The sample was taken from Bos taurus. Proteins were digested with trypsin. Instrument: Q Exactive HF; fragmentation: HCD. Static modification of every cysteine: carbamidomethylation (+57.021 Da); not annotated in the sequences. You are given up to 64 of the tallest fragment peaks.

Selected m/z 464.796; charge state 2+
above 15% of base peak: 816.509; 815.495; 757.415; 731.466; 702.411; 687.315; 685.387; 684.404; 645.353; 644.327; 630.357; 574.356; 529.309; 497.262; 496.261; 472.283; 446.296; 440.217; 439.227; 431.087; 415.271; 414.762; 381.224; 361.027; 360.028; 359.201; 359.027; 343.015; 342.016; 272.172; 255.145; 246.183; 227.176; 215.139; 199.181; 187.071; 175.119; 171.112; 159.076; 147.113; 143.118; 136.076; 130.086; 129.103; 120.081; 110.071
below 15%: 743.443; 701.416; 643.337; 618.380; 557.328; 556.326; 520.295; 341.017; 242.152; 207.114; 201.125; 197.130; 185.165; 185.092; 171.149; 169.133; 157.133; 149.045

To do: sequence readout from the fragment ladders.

Precursor m/z 464.796, charge 2+, neutral mass 927.577 Da.

y fragments, read from the C-terminus, starting with one water and one proton (19.018):
y1 147.113: +128.095 = K
y2 246.183: +99.070 = V
y4 446.296: +200.113 = tentatively L/I + S, or T + V, order unknown
y5 574.356: +128.060 = Q
y6 702.411: +128.055 = Q
y7 815.495: +113.084 = L/I
Gap between the last y ion and the whole peptide (MH+): 113.09 = L/I

These singly charged ions give only part of the sequence: LLQQ[200.113]VK. Mass does not tell L from I, so L stands for either.

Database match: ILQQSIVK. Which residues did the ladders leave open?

- SI: calculated 200.116, observed 200.113
The whole peptide comes to 927.575 Da, against 927.577 measured.

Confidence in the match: 99%
Peak identities: 129.10 = y1-18, 130.09 = y1-17, 147.11 = y1, 199.18 = a2, 215.14 = y4-17^2, 227.18 = b2, 246.18 = y2, 446.30 = y4, 557.33 = y5-17, 574.36 = y5, 684.40 = y6-18, 685.39 = y6-17, 702.41 = y6, 815.50 = y7